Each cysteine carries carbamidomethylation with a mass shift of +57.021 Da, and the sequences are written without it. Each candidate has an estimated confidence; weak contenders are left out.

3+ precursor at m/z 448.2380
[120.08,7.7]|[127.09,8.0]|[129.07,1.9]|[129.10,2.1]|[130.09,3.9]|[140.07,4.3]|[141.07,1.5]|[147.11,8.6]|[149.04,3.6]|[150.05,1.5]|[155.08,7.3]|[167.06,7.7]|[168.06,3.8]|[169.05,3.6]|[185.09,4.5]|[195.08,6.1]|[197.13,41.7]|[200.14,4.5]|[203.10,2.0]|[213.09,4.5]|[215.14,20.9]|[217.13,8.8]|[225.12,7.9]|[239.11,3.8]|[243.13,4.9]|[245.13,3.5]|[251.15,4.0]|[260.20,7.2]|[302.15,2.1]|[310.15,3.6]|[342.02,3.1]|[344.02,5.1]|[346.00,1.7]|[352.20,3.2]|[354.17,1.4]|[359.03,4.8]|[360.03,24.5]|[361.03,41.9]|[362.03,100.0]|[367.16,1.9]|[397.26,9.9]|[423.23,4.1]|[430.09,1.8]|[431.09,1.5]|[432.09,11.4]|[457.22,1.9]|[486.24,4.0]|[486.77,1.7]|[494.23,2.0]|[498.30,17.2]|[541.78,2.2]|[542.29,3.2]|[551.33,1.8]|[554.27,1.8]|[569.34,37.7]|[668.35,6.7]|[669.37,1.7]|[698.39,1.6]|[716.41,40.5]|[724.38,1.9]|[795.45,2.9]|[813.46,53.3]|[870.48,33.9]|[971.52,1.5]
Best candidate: ELETGPFATHLK, 0.99
Matched intensity: 50%; Backbone bonds with an ion: 10 of 11; Measured neutral mass: 1341.692 Da
Marked peaks: 813.46 = y7, 716.41 = y6, 569.34 = y5, 870.48 = y8, 215.14 = a2, 498.30 = y4, 397.26 = y3, 217.13 = internal-PF-CO, 147.11 = y1, 127.09 = internal-GP-CO, 225.12 = b2-H2O, 120.08 = immonium F, 155.08 = internal-GP, 260.20 = y2, 243.13 = b2, 423.23 = internal-ATHL, 251.15 = internal-HL, 130.09 = y1-NH3, 239.11 = internal-TH, 310.15 = internal-ATH, 245.13 = internal-PF, 352.20 = internal-THL, 795.45 = y7-H2O, 541.78 = y10-H2O^2, 302.15 = internal-GPF, 129.10 = y1-H2O, 551.33 = y5-H2O, 971.52 = y9, 354.17 = b3-H2O

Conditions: Organisms in this study: Spodoptera frugiperda and Trichoplusia ni. Sample conditions: strain: High Five; material: cells; extract: tryptic peptides, high pH reversed-phase prefractionated; method: MaxQuant Andromeda peak list, HCD FTMS. Protein digestion was performed with trypsin. Charge deconvolution was applied to those fragments whose charge was readable.